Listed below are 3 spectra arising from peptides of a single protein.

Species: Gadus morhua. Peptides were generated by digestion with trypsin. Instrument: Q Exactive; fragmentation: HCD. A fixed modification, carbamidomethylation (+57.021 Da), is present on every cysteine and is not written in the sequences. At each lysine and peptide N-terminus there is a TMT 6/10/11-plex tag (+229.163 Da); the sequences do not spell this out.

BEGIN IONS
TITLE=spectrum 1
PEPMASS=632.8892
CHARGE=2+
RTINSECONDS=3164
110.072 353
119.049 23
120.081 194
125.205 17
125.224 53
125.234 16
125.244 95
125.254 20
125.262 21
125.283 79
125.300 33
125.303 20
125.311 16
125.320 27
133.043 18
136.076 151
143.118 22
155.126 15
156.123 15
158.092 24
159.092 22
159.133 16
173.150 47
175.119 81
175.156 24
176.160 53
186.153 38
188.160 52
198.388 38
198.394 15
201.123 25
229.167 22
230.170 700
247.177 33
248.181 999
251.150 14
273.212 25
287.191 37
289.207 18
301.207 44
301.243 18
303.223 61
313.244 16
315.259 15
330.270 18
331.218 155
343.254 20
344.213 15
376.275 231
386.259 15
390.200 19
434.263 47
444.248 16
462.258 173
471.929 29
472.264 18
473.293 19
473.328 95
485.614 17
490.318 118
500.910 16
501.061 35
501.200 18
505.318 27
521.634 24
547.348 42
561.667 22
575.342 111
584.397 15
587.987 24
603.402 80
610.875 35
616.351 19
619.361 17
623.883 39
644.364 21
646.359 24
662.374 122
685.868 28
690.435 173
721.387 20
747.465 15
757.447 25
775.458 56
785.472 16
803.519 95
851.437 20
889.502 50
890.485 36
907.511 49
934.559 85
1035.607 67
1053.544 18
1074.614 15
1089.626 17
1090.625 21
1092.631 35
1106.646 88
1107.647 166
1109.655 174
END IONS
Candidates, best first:
1) TMLSLNK | secure, 99%
Matched peaks:
mz,ion
230.17,tag ion
376.28,y1
690.44,y4
462.26,b2
331.22,b1
662.37,b4
490.32,y2
575.34,b3
803.52,y5
934.56,y6
603.40,y3
303.22,a1
775.46,b5
889.50,b6
434.26,a2
547.35,a3
623.88,precursor-H2O 2+
757.45,b5-H2O
644.36,b4-H2O
473.29,y2-NH3
444.25,b2-H2O
747.47,a5

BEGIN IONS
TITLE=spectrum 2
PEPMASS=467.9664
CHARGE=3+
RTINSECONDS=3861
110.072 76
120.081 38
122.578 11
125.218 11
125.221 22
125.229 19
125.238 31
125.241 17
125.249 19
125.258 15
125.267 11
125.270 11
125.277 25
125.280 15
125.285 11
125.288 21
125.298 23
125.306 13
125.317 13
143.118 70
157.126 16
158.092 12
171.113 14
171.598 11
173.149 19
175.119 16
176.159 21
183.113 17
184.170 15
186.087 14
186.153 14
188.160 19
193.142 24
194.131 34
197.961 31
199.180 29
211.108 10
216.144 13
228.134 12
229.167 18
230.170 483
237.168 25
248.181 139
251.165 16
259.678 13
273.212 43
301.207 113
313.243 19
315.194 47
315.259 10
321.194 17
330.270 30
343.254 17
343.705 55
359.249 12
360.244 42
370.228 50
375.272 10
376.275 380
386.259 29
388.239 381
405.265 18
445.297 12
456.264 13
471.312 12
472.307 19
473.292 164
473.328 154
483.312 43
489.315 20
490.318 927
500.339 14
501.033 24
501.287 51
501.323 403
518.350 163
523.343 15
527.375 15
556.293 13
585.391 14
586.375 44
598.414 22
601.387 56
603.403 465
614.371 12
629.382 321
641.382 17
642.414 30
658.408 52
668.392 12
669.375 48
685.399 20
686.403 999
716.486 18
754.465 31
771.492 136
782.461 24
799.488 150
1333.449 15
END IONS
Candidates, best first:
1) ASLQGLLNK | secure, 99%
Matched peaks:
mz,ion
686.40,b5
490.32,y2
230.17,tag ion
603.40,y3
501.32,b3
388.24,b2
376.28,y1
629.38,b4
473.29,y2-NH3
473.33,a3
799.49,b6
771.49,a6
301.21,b1
143.12,int. GL-CO
601.39,a4
658.41,a5
370.23,b2-H2O
669.38,b5-NH3
586.38,y3-NH3
483.31,b3-H2O
273.21,a1
360.24,a2
782.46,b6-NH3
472.31,y2-H2O
716.49,y4
186.09,int. QG
585.39,y3-H2O
171.11,int. GL
228.13,int. LN
359.25,y1-NH3
668.39,b5-H2O
158.09,int. QG-CO

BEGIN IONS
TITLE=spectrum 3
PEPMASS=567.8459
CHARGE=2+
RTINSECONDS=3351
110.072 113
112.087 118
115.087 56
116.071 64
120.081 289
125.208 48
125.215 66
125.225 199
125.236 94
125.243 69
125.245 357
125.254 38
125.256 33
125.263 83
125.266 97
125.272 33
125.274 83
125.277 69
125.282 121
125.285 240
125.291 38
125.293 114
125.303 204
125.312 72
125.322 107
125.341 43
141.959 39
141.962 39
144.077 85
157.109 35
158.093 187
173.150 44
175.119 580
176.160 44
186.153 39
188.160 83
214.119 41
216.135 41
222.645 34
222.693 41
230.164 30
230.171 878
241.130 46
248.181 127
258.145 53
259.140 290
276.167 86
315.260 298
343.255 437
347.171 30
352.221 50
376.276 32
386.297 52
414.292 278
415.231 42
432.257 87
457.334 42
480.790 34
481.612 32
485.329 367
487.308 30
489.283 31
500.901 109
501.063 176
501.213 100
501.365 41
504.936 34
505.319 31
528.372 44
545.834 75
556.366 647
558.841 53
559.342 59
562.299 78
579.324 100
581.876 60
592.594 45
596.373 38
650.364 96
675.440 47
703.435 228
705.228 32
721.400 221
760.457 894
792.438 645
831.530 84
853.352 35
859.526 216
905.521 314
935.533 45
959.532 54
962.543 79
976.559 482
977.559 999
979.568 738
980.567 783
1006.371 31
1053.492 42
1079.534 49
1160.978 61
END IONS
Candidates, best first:
1) LAAAFGVTR | secure, 99%
Matched peaks:
mz,ion
760.46,b6
230.17,tag ion
556.37,b4
792.44,y8
175.12,y1
343.26,b1
485.33,b3
315.26,a1
259.14,y2-NH3
120.08,imm. F
414.29,b2
703.44,b5
721.40,y7
859.53,b7
158.09,y1-NH3
112.09,imm. R-NH3
579.32,y5
650.36,y6
432.26,y4
276.17,y2
831.53,a7
562.30,y5-NH3
559.34,precursor-H2O 2+ M+1
558.84,precursor-H2O 2+
258.15,int. GVT
386.30,a2
675.44,a5
528.37,a4
457.33,a3
415.23,y4-NH3
214.12,int. AAA
157.11,y1-H2O
347.17,int. AAFG

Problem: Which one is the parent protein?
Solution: Trifunctional enzyme subunit beta, mitochondrial (HADHB, A0A8C5AKX5).

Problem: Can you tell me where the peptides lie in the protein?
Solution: ASLQGLLNK (67-75), TMLSLNK (167-173), LAAAFGVTR (215-223).

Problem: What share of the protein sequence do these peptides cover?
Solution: The protein has 522 residues and they cover 25 of them (5%).